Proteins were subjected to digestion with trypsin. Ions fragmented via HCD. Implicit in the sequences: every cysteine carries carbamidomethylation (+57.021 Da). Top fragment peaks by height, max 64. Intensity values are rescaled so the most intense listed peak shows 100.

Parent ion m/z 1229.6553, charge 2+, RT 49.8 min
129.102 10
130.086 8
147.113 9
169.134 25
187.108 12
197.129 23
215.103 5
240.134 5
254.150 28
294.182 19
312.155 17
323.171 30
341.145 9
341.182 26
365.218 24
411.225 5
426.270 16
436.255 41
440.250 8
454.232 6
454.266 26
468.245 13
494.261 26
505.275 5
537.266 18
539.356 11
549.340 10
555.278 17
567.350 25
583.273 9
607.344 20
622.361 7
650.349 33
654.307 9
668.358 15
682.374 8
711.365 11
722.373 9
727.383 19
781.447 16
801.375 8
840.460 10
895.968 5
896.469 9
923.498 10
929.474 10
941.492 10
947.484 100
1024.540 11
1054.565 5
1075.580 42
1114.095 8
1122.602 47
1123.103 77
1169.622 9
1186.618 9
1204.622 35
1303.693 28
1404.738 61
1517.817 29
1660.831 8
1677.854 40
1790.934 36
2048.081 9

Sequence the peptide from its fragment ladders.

Precursor neutral mass is 2457.296 Da (m/z 1229.6553, charge state 2+).

y series, read from the C-terminus, starting from water plus a proton (19.018):
y1 147.113: +128.095 = K
y2 294.182: +147.069 = F
y3 365.218: +71.036 = A
y4 494.261: +129.043 = E
y5 607.344: +113.083 = L/I
y6 722.373: +115.029 = D
y8 947.484: +225.111 = perhaps P + Q (order unknown)
y9 1075.580: +128.096 = K
y10 1204.622: +129.042 = E
y11 1303.693: +99.071 = V
y12 1404.738: +101.045 = T
y13 1517.817: +113.079 = L/I
y14 1677.854: +160.037 = C(+57.02)
y15 1790.934: +113.080 = L/I
y 2048.081: +257.147 = perhaps E + K, or R + T (order unknown)
MH+ - last y ion: 410.22 = an unread stretch

Here is the b series, read from the N-terminus and starting from a proton (1.007):
b2 215.103: +214.096 = perhaps D + V (order unknown)
b3 312.155: +97.052 = P
b4 411.225: +99.070 = V
b5 468.245: +57.020 = G
b6 555.278: +87.033 = S
b7 668.358: +113.080 = L/I
b8 781.447: +113.089 = L/I
b10 1054.565: +273.118 = perhaps C(+57.02) + L/I, or S + W (order unknown)

Combined: {214.096}PVGSLLCLTVEK{225.111}DLEAFK. These steps give only the mass of each gap. Each L may be isoleucine.

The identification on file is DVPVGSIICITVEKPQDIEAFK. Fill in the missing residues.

214.096 = DV (calculated 214.095)
225.111 = PQ (calculated 225.111)
Total: 2457.283 Da calculated, 2457.296 Da from the precursor.

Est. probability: 0.90
Peak assignments:
mz,ion
147.113,y(1)+
294.182,y(2)+
365.218,y(3)+
494.261,y(4)+
607.344,y(5)+
722.373,y(6)+
947.484,y(8)+
1075.580,y(9)+
1204.622,y(10)+
1303.693,y(11)+
1404.738,y(12)+
1517.817,y(13)+
1677.854,y(14)+
1790.934,y(15)+
895.968,y(15)++
2048.081,y(18)+
1024.540,y(18)++
1122.602,y(20)++
215.103,b(2)+
312.155,b(3)+
411.225,b(4)+
468.245,b(5)+
555.278,b(6)+
668.358,b(7)+
781.447,b(8)+
1054.565,b(10)+
129.102,y(1)-H2O+
130.086,y(1)-NH3+
929.474,y(8)-H2O+
1186.618,y(10)-H2O+
1660.831,y(14)-NH3+
1114.095,y(20)-NH3++
537.266,b(6)-H2O+
650.349,b(7)-H2O+
187.108,a(2)+
440.250,a(5)+
169.134,int(VP-CO)
197.129,int(VP)
254.150,int(PVG)
341.145,int(PQD)
341.182,int(PVGS)
454.232,int(PQDI)
454.266,int(VEKP)
567.350,int(PVGSII)
583.273,int(PQDIE)
654.307,int(PQDIEA)
896.469,y(15)++ 13C
1123.103,y(20)++ 13C